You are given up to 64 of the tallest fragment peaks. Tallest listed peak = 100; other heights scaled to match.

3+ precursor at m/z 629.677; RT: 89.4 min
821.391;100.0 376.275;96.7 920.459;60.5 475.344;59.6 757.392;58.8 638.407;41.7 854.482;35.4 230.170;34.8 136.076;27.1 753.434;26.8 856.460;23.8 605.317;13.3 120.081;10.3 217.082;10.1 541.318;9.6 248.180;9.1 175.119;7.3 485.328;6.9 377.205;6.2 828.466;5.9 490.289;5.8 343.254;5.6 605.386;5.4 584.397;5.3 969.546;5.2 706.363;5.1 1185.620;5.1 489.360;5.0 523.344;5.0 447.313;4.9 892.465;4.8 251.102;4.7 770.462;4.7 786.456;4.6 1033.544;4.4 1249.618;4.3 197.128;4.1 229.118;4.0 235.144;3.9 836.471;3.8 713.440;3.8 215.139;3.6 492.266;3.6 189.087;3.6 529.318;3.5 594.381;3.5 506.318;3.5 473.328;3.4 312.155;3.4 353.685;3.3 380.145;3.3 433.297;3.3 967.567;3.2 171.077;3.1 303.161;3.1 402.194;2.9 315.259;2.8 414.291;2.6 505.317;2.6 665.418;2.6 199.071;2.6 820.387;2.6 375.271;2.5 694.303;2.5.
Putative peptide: (+229.16)-M(+15.99)LDTDVITDYVK(+229.16) (prob. 99%)
Elemental formula: C78[13C]8H141N15[15N]2O27S; Calculated monoisotopic mass: 1886.0113 Da; Bond coverage: 11 of 11; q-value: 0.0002; Protein's organism: Drosophila melanogaster; Neutral mass: 1886.009 Da; Order not shown by the fragments: none
Fragment annotation: 376.275 y1, 475.344 y2, 638.407 y3, 753.434 y4, 854.482 y5, 967.567 y6, 377.205 b1, 490.289 b2, 605.317 b3, 706.363 b4, 821.391 b5, 920.459 b6, 1033.544 b7, 1249.618 b9, 836.471 y5-H2O, 541.318 b3-CH4SO, 757.392 b5-CH4SO, 856.460 b6-CH4SO, 969.546 b7-CH4SO, 1185.620 b9-CH4SO, 892.465 a6, 189.087 int DT-CO, 197.128 int IT-H2O, 199.071 int DT-H2O, 215.139 int IT, 217.082 int DT, 229.118 int LD, 380.145 int TDY, 136.076 Imm-Y, 230.170 cleaved tag

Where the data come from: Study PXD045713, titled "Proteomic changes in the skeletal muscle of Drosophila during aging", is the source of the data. Species: Drosophila melanogaster. Experimental condition: run type: fraction series; strain: w1118; material: thorax (skeletal muscle), male; mixed conditions: age 1 week and 8 weeks; fraction: 14. Protease for the digest: trypsin. MS/MS on Orbitrap Fusion, fragmentation by HCD.